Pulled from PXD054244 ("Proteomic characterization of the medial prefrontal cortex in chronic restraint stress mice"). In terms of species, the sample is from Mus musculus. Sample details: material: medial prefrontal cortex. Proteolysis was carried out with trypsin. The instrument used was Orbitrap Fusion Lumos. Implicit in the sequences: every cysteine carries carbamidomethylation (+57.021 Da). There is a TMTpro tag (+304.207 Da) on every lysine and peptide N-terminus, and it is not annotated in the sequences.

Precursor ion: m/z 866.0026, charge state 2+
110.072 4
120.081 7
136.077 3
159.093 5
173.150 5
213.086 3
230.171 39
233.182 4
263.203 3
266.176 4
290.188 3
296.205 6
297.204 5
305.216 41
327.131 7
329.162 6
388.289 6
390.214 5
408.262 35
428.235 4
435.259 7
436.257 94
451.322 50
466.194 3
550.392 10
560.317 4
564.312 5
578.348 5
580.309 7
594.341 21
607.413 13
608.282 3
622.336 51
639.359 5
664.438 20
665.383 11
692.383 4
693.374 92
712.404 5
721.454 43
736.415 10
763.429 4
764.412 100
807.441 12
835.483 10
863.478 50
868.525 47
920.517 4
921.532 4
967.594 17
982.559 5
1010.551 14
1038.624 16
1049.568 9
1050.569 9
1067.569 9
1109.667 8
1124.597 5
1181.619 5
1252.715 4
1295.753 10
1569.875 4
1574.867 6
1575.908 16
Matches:
1) MWAAVFGGGVK (99%)
Mods: only the fixed ones
Formula: C69[13C]14H129N15[15N]4O18S
Theoretical neutral mass: 1729.9835 Da
Precursor mass error: +4.1 ppm
Share of listed intensity explained: 80%
Bonds covered: 10 of 10
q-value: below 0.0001
Protein's organism: Mus musculus
Measured neutral mass: 1729.991 Da
Matched peaks: b4 at 764.412, b1 at 436.257, b3 at 693.374, b2 at 622.336, b5 at 863.478, y1 at 451.322, y6 at 868.525, y5 at 721.454, tag ion at 305.216, a1 at 408.262, a2 at 594.341, y4 at 664.438, y7 at 967.594, y8 at 1038.624, b6 at 1010.551, y3 at 607.413, a3 at 665.383, a4 at 736.415, y2 at 550.392, a5 at 835.483, y10 at 1295.753, b7-H2O 13C at 1050.569, b7-H2O at 1049.568, b7 at 1067.569, y9 at 1109.667, imm. F at 120.081, internal-WAA at 329.162, b9 at 1181.619, a6 at 982.559, b8 at 1124.597, imm. W at 159.093